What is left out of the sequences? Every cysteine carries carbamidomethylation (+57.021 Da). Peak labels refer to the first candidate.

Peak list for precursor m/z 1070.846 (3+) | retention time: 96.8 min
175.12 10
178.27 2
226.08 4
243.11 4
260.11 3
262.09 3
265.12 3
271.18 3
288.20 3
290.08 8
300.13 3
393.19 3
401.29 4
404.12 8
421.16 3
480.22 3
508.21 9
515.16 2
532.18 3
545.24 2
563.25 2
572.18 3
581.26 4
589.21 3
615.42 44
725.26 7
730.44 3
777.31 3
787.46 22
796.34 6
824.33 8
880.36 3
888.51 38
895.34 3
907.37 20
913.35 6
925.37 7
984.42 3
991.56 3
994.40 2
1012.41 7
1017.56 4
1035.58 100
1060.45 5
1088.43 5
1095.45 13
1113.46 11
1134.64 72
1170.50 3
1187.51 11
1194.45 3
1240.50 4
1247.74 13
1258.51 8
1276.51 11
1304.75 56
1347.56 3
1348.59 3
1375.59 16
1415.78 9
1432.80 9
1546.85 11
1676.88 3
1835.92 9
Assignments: y1 +R = 175.12, y2 +I = 288.20, y3 +L = 401.29, y5 +TL = 615.42, y6 +D = 730.44, y7 +G = 787.46, y8 +T = 888.51, y9 +F = 1035.58, y10 +V = 1134.64, y11 +L = 1247.74, y12 +G = 1304.75, y13 +Q = 1432.80, y14 +N = 1546.85, y16 +CE = 1835.92, b5 = 480.22, b6 +T = 581.26, b9 +N[+0.9840]GC = 913.35, b10 +V = 1012.41, b11 +T = 1113.46, b12 +Y = 1276.51, b13 +V = 1375.59, y2-17 = 271.18, y9-18 = 1017.56, y13-17 = 1415.78, b6-18 = 563.25, b9-18 = 895.34, b10-18 = 994.40, b11-18 = 1095.45, b12-18 = 1258.51, b15-17^2 = 824.33, a10 = 984.42, internal-NQ = 243.11, internal-CV = 260.11, internal-CE-28 = 262.09, internal-TY = 265.12, internal-CE = 290.08, internal-NQG = 300.13, internal-TPGH = 393.19, internal-CEN = 404.12, internal-PGHTN[+0.9840] = 508.21, internal-CENQ = 532.18
Match: STPGHTN[+0.9840]GCVTYVCENQGLVFTGDTLLIR
How sure: 0.95
Elemental formula: C137H216N38O47S2
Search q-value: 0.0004
Observed mass: 3209.516 Da
Stretches of unproven order: S1-H5, N7-C9, C14-E15, T25-L26

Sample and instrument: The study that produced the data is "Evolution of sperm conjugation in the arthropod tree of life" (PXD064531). The sample: organism: Cuerna striata; material: spermatostyles (pooled from several males); extract: SDS-PAGE gel slice, in-gel tryptic digest; fraction: gel slice 4. Cleaved with trypsin. Run on Orbitrap Fusion Lumos.